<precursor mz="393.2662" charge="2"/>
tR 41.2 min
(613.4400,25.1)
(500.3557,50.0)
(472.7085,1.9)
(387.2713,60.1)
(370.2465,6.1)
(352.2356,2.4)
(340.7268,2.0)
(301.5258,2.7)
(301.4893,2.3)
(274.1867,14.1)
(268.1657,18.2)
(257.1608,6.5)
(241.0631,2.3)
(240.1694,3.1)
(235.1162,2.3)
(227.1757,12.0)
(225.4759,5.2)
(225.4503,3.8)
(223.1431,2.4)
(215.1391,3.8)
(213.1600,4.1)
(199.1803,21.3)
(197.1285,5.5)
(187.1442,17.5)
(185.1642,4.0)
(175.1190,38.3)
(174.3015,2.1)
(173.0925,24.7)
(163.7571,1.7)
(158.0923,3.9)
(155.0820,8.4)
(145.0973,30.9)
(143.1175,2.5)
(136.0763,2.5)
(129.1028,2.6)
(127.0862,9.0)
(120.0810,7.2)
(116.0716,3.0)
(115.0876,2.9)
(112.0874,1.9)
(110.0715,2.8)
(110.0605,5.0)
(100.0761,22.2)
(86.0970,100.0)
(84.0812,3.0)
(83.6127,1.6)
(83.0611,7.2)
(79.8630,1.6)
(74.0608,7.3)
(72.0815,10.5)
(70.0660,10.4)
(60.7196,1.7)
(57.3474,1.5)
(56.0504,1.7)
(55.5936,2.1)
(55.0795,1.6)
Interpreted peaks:
175.1190  y1
274.1867  y2
387.2713  y3
500.3557  y4
613.4400  y5
173.0925  b2
158.0923  y1-NH3
257.1608  y2-NH3
370.2465  y3-NH3
155.0820  b2-H2O
268.1657  b3-H2O
145.0973  a2
185.1642  int LV-CO
187.1442  int TL-CO
197.1285  int TL-H2O
199.1803  int LI-CO
213.1600  int LV
215.1391  int TL
227.1757  int LI
72.0815  imm(V)
74.0608  imm(T)
86.0970  imm(L/I)
112.0874  imm(R-NH3)
Proposed peptide: ATLILVR (confidence 95%)
Modifications: none | Formula: C36H68N10O9 | Precursor error: +1.0 ppm | Explained intensity: 79% | Cleavages seen: 5 of 6 | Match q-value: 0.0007 | Taxon: Streptomyces peucetius

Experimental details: The sample was sourced from Streptomyces peucetius subsp. caesius. Proteolysis was carried out with trypsin. Instrument = Q Exactive HF; fragmentation = HCD.